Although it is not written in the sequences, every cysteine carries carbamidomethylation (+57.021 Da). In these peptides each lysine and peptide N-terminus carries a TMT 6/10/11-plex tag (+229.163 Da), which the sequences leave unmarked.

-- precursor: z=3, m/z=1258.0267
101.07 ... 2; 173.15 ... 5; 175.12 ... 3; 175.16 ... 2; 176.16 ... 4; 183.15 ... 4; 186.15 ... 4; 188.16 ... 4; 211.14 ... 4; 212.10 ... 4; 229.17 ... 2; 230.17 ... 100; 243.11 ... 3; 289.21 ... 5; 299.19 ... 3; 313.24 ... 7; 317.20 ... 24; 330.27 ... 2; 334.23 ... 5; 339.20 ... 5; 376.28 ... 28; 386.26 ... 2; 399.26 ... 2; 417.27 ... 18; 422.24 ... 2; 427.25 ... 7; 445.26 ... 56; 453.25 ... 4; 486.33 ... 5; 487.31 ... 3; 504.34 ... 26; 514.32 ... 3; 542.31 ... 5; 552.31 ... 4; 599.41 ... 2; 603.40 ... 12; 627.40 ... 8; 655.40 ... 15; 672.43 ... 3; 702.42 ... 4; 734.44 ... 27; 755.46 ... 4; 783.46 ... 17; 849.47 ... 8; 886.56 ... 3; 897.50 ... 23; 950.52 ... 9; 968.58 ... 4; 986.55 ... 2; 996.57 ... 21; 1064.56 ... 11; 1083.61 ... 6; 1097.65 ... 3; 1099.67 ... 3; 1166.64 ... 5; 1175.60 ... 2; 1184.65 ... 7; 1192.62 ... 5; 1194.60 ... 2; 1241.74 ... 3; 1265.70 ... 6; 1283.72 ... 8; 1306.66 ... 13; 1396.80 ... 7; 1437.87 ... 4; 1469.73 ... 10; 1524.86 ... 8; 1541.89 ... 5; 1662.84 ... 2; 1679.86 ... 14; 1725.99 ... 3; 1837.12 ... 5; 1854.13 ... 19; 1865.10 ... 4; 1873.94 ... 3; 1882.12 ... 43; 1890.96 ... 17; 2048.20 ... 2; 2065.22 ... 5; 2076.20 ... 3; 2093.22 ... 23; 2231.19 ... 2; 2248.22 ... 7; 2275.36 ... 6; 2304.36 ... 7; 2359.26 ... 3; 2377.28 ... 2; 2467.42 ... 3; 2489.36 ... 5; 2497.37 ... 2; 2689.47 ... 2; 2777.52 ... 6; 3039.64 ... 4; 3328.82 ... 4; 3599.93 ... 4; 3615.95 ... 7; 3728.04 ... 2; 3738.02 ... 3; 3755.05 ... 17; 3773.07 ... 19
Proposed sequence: SQPLQNVSTVLQKPNPLYNQNTDMVQK (confidence 0.99)
Mods: only the fixed ones; Elemental formula: C157[13C]12H278N41[15N]3O50S; Theoretical neutral mass: 3771.0598 Da; Precursor mass error: -0.4 ppm; Matched intensity: 81%; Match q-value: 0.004; From protein: Isoform 2 of Clathrin interactor 1 (CLINT1, Q14677-2); Taxon: Homo sapiens; Measured neutral mass: 3771.058 Da; Order not shown by the fragments: P14-N15, P16-L17
Peak identities:
- y1, 376.28
- y2, 504.34
- y3, 603.40
- y4, 734.44
- y5, 849.47
- y6, 950.52
- y7, 1064.56
- y8, 1192.62
- y9, 1306.66
- y10, 1469.73
- y12, 1679.86
- y14, 1890.96
- y15, 2248.22
- y17, 2489.36
- y19, 2689.47
- b1, 317.20
- b2, 445.26
- b3, 542.31
- b4, 655.40
- b5, 783.46
- b6, 897.50
- b7, 996.57
- b8, 1083.61
- b9, 1184.65
- b10, 1283.72
- b11, 1396.80
- b12, 1524.86
- b13, 1882.12
- b15, 2093.22
- y2-H2O, 486.33
- y2-NH3, 487.31
- y8-NH3, 1175.60
- y12-NH3, 1662.84
- y14-NH3, 1873.94
- y15-NH3, 2231.19
- y16-NH3, 2359.26
- b2-H2O, 427.25
- b9-H2O, 1166.64
- b10-H2O, 1265.70
- b13-NH3, 1865.10
- b15-NH3, 2076.20
- a1, 289.21
- a2, 417.27
- a3, 514.32
- a4, 627.40
- a5, 755.46
- a7, 968.58
- a13, 1854.13
- a15, 2065.22
- internal-PL-CO, 183.15
- internal-PL, 211.14
- internal-PN, 212.10
- internal-QN, 243.11
- internal-QPL, 339.20
- internal-PNPL, 422.24
- internal-PLQN, 453.25
- internal-PLQNV, 552.31
- internal-LQK, 599.41
- Imm-Q, 101.07
- cleaved tag, 230.17

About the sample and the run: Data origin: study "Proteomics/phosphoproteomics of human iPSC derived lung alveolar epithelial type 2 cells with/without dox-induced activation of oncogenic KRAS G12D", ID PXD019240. Sample source (organism): Homo sapiens. Sample details: strain: iPSC line with NKX2-1 GFP and SFTPC tdTomato reporters; material: iPSC-derived alveolar epithelial type 2 cells; genotype: doxycycline-inducible KRAS G12D in AAVS1; extract: whole proteome; tmt mix: doxycycline vs vehicle. Enzymatic digestion was performed using trypsin. Instrument for these spectra: Q Exactive HF-X. Peaks come from MaxQuant's processed lists, in which most multiply charged fragments are given as 1+.